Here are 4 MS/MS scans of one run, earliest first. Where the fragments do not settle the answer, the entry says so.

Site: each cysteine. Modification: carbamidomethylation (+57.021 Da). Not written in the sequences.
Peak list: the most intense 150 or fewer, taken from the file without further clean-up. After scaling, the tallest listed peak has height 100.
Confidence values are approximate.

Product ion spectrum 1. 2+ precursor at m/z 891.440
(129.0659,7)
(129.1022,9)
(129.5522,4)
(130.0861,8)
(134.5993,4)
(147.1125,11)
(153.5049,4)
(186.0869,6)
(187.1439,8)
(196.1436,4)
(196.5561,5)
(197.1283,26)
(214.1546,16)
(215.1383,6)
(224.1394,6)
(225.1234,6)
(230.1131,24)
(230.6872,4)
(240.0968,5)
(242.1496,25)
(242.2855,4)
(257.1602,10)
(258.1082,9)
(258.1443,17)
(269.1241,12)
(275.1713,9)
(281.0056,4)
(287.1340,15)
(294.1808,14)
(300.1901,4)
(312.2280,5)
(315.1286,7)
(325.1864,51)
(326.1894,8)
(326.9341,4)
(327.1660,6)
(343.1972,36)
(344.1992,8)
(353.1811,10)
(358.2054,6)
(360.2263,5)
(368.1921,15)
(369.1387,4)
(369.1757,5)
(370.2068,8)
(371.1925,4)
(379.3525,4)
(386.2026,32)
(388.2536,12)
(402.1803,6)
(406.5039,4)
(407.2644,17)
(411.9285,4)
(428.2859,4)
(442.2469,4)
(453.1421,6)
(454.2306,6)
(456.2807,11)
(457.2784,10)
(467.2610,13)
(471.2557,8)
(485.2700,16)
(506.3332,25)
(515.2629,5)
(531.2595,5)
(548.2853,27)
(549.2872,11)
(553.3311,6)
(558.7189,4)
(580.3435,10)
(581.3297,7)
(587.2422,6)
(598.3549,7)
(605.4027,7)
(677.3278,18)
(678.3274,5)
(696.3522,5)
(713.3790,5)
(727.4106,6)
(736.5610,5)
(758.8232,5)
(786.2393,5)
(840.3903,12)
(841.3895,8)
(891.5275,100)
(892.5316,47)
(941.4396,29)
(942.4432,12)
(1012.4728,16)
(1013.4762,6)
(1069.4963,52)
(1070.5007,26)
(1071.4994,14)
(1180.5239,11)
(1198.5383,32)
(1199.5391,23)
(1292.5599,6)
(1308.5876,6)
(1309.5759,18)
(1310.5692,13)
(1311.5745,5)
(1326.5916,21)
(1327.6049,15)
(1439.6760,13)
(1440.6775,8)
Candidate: ITQLQEGATYECIQK (75%)
Fragment ions: 147.1125 is y1, 275.1713 is y2, 388.2536 is y3, 548.2853 is y4, 677.3278 is y5, 840.3903 is y6, 941.4396 is y7, 1012.4728 is y8, 1069.4963 is y9, 1198.5383 is y10, 1326.5916 is y11, 1439.6760 is y12, 215.1383 is b2, 343.1972 is b3, 456.2807 is b4, 713.3790 is b6, 129.1022 is y1-H2O, 130.0861 is y1-NH3, 257.1602 is y2-H2O, 258.1443 is y2-NH3, 531.2595 is y4-NH3, 1180.5239 is y10-H2O, 1308.5876 is y11-H2O, 1309.5759 is y11-NH3, 197.1283 is b2-H2O, 325.1864 is b3-H2O, 696.3522 is b6-NH3, 187.1439 is a2, 428.2859 is a4, 129.0659 is internal-GA, 214.1546 is internal-QL-CO, 230.1131 is internal-TQ, 240.0968 is internal-QE-H2O, 242.1496 is internal-QL, 258.1082 is internal-QE, 315.1286 is internal-QEG, 353.1811 is internal-LQE-H2O, 370.2068 is internal-QLQ, 371.1925 is internal-LQE, 402.1803 is internal-CIQ, 453.1421 is internal-YEC, 471.2557 is internal-TQLQ, 326.1894 is b3-H2O iso1, 344.1992 is b3 iso1, 549.2872 is y4 iso1, 678.3274 is y5 iso1, 841.3895 is y6 iso1, 942.4432 is y7 iso1, 1013.4762 is y8 iso1, 1070.5007 is y9 iso1, 1071.4994 is y9 iso2, 1199.5391 is y10 iso1, 1310.5692 is y11-NH3 iso1, 1311.5745 is y11-NH3 iso2, 1327.6049 is y11 iso1, 1440.6775 is y12 iso1

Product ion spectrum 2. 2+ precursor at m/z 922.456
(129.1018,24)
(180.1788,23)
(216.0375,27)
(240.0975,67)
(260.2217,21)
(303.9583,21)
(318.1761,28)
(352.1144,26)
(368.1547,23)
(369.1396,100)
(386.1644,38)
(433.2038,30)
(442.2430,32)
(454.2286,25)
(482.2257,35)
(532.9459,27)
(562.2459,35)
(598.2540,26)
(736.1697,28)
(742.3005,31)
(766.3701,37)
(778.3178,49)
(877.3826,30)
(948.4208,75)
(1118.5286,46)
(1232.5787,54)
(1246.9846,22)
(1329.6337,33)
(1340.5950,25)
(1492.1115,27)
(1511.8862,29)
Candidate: QQEILNGIAVTDEN(deam)GNK (98%)
Fragment ions: 318.1761 is y3, 433.2038 is y4, 562.2459 is y5, 778.3178 is y7, 877.3826 is y8, 948.4208 is y9, 1118.5286 is y11, 1232.5787 is y12, 386.1644 is b3, 129.1018 is y1-H2O, 240.0975 is b2-NH3, 368.1547 is b3-H2O, 369.1396 is b3-NH3, 482.2257 is b4-NH3, 766.3701 is b7-NH3

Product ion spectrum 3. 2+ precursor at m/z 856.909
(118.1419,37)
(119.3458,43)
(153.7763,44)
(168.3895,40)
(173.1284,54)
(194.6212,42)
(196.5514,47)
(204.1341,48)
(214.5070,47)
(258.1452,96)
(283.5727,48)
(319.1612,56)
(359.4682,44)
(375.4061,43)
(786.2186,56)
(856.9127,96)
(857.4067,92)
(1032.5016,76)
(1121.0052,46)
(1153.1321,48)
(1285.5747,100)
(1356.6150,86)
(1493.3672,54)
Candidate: SLGVAAEGLPDQYADGK with a sodium ion in place of a proton (+21.982 Da); the site is not settled (40%)
Fragment ions: 204.1341 is y2, 319.1612 is y3, 1285.5747 is y12, 1356.6150 is y13, 258.1452 is b3, 1032.5016 is b11, 173.1284 is a2, 856.9127 is p^2+, 857.4067 is p^2+ iso1

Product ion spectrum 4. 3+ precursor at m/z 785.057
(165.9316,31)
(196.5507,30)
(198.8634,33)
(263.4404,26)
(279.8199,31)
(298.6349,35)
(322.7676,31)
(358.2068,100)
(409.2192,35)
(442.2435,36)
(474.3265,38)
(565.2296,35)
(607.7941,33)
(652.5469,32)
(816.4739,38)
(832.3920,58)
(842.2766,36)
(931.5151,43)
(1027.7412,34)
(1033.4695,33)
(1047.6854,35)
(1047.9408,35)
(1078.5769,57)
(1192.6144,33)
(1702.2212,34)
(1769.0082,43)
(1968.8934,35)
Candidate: AISHPYYNSQNFN(deam)NDITLLK (85%)
Fragment ions: 474.3265 is y4, 816.4739 is y7, 931.5151 is y8, 1078.5769 is y9, 1192.6144 is y10, 409.2192 is b4, 832.3920 is b7, 1033.4695 is b9

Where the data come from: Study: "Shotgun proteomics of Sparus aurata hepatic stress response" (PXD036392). Sample source (organism): Sparus aurata. Protein cleavage by trypsin. Instrument used: Q Exactive.